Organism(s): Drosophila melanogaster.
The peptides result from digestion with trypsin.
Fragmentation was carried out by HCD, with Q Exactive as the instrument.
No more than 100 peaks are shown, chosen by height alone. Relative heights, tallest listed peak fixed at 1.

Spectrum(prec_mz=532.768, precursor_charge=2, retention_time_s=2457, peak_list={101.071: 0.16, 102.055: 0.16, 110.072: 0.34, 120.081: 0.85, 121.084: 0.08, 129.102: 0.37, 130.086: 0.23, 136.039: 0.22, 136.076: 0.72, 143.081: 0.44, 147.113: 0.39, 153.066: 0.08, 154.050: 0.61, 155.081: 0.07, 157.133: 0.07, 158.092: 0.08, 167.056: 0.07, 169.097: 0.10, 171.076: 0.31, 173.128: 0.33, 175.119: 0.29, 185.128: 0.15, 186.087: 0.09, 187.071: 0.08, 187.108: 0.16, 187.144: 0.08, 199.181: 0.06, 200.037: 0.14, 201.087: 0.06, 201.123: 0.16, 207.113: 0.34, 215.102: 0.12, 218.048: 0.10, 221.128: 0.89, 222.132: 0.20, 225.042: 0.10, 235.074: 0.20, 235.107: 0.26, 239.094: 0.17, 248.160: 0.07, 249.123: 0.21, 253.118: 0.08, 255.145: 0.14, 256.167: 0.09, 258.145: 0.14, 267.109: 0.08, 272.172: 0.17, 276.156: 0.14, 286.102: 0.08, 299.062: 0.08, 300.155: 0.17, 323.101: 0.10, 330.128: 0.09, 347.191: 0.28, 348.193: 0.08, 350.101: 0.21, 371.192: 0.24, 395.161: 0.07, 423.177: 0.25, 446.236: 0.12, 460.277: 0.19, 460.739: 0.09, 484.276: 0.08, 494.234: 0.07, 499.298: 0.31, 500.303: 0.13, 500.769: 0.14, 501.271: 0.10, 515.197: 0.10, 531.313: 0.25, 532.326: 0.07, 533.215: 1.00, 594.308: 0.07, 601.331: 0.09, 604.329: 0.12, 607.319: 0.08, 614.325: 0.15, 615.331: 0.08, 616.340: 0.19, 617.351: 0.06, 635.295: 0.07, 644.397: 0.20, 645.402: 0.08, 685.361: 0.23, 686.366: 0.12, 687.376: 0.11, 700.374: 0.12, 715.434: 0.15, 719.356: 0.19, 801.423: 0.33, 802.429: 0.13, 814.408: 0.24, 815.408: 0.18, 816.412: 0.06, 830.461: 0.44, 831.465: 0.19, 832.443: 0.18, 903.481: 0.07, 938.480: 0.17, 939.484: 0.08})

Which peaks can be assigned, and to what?
  102.055 imm E
  129.102 y1-H2O
  130.086 y1-NH3
  147.113 y1
  171.076 b2-CH4SO
  235.074 b2
  258.145 y2-H2O
  276.156 y2
  286.102 b3-CH4SO
  347.191 y3
  348.193 y3 iso1
  350.101 b3
  460.277 y4
  500.769 precursor-CH4SO++
  501.271 precursor-CH4SO++ iso1
  644.397 y6
  645.402 y6 iso1
  715.434 y7
  830.461 y8
  831.465 y8 iso1

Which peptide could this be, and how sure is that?
SM[+15.9949]DALALAEK
Probability correct: 99%
Lower-ranked matches: none in contention

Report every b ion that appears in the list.
b2 and b3.